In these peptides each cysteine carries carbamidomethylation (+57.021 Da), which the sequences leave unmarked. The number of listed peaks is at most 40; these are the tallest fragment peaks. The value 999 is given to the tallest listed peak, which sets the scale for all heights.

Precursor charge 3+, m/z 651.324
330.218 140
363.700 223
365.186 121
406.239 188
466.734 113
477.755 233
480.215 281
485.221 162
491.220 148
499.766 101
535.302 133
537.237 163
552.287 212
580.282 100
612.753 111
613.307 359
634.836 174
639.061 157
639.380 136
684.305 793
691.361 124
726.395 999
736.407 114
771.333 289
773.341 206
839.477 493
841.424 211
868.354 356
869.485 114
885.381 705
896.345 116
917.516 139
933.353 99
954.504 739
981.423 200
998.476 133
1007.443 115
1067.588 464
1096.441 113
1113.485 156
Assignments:
ion	m/z
y3 +SMK	365.186
y4 +D	480.215
y5 +G	537.237
y6 +F	684.305
y7 +S	771.333
y8 +N	885.381
y9 +L	998.476
y10 +D	1113.485
b5	613.307
b6 +L	726.395
b6(2+)	363.700
b7 +L	839.477
b8 +D	954.504
b8(2+)	477.755
b9 +L	1067.588
b11(2+) +NS	634.836
y8-NH3	868.354
y9-NH3	981.423
y9-NH3(2+)	491.220
Candidate: KHEAFLLDLNSFGDSMK
Match confidence: 0.99
Mods: none
Chemical formula: C87H134N22O27S
Theoretical neutral mass: 1950.9509 Da
Explained intensity: 71%
Bond coverage: 10 of 16
Protein match: Spectrin alpha chain, erythrocytic 1 (SPTA1, P02549)
Protein's organism: Homo sapiens
Neutral mass: 1950.950 Da
Stretches of unproven order: K1-F5, S15-K17

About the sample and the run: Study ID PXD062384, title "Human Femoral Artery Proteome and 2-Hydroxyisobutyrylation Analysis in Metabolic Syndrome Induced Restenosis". The sample was obtained from Homo sapiens. The proteins underwent trypsin digestion. Source instrument: timsTOF Pro. Fragment peaks have been charge-reduced to 1+ wherever their charge could be determined.